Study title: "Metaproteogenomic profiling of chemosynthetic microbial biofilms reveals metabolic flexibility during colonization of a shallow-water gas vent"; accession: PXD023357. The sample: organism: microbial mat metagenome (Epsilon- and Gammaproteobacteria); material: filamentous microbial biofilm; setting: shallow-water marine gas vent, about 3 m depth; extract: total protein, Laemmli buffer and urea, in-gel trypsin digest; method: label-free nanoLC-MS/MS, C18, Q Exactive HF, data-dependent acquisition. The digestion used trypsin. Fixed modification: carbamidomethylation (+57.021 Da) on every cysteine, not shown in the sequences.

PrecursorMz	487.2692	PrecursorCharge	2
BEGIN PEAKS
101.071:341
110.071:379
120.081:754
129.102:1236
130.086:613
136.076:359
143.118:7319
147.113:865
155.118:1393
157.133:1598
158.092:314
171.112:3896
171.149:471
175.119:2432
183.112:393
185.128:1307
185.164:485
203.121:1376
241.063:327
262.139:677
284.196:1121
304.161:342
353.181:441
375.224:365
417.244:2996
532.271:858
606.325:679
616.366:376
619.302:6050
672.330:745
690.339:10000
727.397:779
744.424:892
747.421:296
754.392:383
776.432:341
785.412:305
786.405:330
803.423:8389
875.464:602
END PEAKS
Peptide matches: {"AVIASDLER": "50%", "AVIASDIER": "50%"}
These differ only by I and L, which have the same mass.
Assigned peaks, taking the likeliest candidate: a2 at 143.118, internal IA-28 at 157.133, y1-17 at 158.092, b2 at 171.112, y1 at 175.119, internal IA at 185.128, b3 at 284.196, y2 at 304.161, y3 at 417.244, y4 at 532.271, y5 at 619.302, y6-18 at 672.330, y6 at 690.339, y7-18 at 785.412, y7 at 803.423